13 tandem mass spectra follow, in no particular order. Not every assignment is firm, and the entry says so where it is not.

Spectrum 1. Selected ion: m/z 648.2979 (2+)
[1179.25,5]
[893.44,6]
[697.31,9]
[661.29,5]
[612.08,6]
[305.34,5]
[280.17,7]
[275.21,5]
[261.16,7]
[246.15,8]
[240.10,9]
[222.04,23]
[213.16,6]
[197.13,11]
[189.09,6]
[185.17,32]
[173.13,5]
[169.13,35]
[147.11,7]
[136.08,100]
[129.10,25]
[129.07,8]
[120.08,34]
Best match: (-17.03)-QQYPVTYGDNK (prob. 85%)
PTMs: cyclisation to pyroglutamate on the N-terminus; Monoisotopic mass: 1294.5830 Da; Precursor mass error: -1.3 ppm; Source protein: t-SNARE coiled-coil homology domain-containing protein (SMACR_04876, A0A8S9A140); Organism: Sordaria macrospora; Precursor neutral mass: 1294.581 Da
Labelled peaks: y1-H2O 129.10 | imm Y 136.08 | y1 147.11 | b2 240.10 | y2 261.16 | y6 697.31 | y8 893.44

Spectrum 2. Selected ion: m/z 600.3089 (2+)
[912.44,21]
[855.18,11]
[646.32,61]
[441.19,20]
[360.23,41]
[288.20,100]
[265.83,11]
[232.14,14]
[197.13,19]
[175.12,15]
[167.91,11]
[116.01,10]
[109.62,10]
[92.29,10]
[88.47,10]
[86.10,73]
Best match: (-17.03)-QLDTLGNDKGR (prob. 60%)
Precursor neutral mass: 1198.603 Da
Labelled peaks: imm L/I 86.10 | y1 175.12 | a2 197.13 | y2 232.14 | y3 360.23 | b4 441.19 | y6 646.32

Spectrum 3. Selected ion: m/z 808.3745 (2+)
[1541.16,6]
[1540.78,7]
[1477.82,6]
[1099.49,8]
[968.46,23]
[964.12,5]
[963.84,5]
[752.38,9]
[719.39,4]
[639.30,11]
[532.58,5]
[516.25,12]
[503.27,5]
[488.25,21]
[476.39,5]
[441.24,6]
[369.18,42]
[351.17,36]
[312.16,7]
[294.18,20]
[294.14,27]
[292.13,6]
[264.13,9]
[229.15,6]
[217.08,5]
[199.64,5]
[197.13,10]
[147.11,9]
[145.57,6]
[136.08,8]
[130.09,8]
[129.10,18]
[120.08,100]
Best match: unidentified
Precursor neutral mass: 1614.734 Da

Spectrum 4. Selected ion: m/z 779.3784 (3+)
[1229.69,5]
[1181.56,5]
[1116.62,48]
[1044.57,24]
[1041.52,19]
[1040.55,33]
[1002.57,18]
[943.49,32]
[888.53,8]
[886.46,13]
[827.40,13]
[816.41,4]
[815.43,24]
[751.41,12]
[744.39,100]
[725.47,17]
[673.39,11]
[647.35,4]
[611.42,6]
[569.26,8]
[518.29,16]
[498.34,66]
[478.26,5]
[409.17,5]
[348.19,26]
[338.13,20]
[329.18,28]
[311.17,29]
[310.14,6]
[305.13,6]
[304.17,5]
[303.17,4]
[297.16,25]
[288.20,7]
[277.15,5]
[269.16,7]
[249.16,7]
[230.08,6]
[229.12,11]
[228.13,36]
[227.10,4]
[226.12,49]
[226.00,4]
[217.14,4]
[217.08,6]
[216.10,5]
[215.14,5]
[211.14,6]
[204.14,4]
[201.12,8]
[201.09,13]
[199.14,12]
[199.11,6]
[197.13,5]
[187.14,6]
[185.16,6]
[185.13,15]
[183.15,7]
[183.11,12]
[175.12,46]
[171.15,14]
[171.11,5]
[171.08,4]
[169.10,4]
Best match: no peptide assigned
Precursor neutral mass: 2335.113 Da

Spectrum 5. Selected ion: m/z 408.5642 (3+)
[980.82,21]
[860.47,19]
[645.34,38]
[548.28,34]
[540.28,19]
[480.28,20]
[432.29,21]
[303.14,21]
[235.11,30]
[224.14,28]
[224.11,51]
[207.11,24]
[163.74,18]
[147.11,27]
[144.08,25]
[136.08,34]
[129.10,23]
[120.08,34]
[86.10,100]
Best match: YRLDPVSFVK (prob. 90%)
PTMs: none; Monoisotopic mass: 1222.6710 Da; Precursor mass error: -0.2 ppm; Source protein: Mitochondrial outer membrane protein porin (SMACR_05582, A0A8S8ZFN7); Organism: Sordaria macrospora; Precursor neutral mass: 1222.671 Da
Labelled peaks: imm L/I 86.10 | imm F 120.08 | y1-H2O 129.10 | imm Y 136.08 | y1 147.11 | internal SF-CO 207.11 | internal SF 235.11 | b2-NH3 303.14 | y4 480.28 | b4 548.28 | b5 645.34

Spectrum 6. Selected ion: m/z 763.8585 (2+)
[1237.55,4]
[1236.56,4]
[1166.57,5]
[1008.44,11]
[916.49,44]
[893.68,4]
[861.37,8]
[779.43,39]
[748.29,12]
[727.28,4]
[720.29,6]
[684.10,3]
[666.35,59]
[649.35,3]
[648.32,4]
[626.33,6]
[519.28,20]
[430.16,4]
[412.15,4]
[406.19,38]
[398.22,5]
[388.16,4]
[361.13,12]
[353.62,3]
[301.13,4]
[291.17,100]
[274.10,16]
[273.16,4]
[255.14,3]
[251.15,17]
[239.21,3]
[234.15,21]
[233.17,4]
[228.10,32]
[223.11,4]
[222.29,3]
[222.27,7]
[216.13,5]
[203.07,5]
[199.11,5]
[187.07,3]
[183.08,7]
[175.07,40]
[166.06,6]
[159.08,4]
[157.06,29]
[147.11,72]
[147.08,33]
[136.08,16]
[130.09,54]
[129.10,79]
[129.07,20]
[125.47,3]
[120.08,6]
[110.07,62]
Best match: no confident match
Precursor neutral mass: 1525.702 Da

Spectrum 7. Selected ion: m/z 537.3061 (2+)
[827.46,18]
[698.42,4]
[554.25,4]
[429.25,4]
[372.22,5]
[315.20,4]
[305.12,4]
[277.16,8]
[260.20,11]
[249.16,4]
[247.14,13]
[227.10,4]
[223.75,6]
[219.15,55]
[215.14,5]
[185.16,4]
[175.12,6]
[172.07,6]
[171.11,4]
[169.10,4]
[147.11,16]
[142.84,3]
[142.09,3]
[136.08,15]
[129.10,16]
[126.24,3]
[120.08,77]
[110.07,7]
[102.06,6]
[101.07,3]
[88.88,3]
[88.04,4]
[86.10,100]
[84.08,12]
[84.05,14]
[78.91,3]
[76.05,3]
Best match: FVEGLVGGPAK (prob. 70%)
Precursor neutral mass: 1072.598 Da
Labelled peaks: imm E-H2O 84.05 | imm K-NH3 84.08 | imm L/I 86.10 | imm E 102.06 | imm F 120.08 | y1-H2O 129.10 | y1 147.11 | internal PA 169.10 | internal GL 171.11 | a2 219.15 | b2 247.14 | y3 315.20 | y4 372.22 | y5 429.25 | y8 698.42 | y9 827.46

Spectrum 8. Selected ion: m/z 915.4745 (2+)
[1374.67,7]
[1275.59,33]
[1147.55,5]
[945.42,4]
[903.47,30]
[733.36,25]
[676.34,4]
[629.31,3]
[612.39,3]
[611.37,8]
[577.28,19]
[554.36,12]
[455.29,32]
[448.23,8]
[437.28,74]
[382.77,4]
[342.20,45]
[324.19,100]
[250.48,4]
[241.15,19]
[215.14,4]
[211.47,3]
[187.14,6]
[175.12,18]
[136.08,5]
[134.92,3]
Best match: none found
Precursor neutral mass: 1828.934 Da

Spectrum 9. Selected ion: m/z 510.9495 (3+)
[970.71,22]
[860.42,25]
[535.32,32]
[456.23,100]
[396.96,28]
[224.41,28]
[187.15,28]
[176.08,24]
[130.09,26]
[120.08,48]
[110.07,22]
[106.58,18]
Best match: RGNQVNVIDFGLAK (prob. 60%)
Precursor neutral mass: 1529.827 Da
Labelled peaks: imm F 120.08 | y1-NH3 130.09 | b4 456.23 | y5 535.32

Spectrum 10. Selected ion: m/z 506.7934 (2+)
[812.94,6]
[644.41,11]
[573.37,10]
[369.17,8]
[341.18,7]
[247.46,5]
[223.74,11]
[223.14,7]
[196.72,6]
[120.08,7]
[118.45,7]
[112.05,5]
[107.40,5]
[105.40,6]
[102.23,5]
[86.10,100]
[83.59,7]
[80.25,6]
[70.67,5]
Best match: no reliable match
Precursor neutral mass: 1011.572 Da

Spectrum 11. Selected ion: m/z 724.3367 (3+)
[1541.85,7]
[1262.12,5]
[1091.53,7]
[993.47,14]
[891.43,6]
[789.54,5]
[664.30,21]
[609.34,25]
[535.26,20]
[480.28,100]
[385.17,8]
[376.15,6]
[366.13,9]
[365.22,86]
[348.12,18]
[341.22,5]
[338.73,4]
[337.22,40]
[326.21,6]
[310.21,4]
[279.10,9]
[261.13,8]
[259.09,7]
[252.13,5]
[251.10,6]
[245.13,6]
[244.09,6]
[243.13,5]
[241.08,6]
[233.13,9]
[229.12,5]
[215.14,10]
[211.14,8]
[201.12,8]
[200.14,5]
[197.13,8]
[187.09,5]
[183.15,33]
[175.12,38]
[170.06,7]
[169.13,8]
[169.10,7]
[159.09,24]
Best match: unidentified
Precursor neutral mass: 2169.988 Da

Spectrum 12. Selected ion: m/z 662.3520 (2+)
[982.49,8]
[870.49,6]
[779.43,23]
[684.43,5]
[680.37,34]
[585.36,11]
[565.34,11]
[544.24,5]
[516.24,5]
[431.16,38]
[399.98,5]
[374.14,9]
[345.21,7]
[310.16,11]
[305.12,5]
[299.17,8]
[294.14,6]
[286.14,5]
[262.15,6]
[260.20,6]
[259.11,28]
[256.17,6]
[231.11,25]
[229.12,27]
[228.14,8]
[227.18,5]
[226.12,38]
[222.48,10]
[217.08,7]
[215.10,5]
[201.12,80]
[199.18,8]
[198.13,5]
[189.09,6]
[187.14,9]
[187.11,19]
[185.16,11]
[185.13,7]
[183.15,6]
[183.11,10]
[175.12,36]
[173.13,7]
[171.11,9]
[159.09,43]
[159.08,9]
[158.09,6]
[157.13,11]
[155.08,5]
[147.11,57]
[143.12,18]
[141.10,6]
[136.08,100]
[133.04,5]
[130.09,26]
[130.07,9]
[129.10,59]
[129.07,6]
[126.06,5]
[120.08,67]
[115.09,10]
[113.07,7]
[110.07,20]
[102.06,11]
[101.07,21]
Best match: no reliable match
Precursor neutral mass: 1322.689 Da

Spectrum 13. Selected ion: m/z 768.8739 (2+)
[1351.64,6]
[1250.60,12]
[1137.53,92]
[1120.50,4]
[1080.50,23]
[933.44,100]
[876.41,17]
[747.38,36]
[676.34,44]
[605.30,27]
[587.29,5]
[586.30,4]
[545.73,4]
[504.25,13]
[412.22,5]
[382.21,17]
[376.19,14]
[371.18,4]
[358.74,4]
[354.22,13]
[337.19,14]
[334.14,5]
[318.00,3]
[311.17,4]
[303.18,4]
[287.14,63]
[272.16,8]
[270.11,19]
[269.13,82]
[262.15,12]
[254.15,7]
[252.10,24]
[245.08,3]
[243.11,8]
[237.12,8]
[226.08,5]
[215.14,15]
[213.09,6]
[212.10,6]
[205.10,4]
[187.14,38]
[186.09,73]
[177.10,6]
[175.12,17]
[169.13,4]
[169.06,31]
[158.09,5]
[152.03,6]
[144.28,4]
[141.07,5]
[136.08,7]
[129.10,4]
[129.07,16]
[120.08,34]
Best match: unassigned
Precursor neutral mass: 1535.733 Da

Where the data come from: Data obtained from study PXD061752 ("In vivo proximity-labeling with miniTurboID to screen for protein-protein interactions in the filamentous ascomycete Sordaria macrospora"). The sample was prepared from Sordaria macrospora. Cleavage enzyme: trypsin. Source instrument: Q Exactive HF. The software merged each recognised isotope cluster into one peak at charge 1.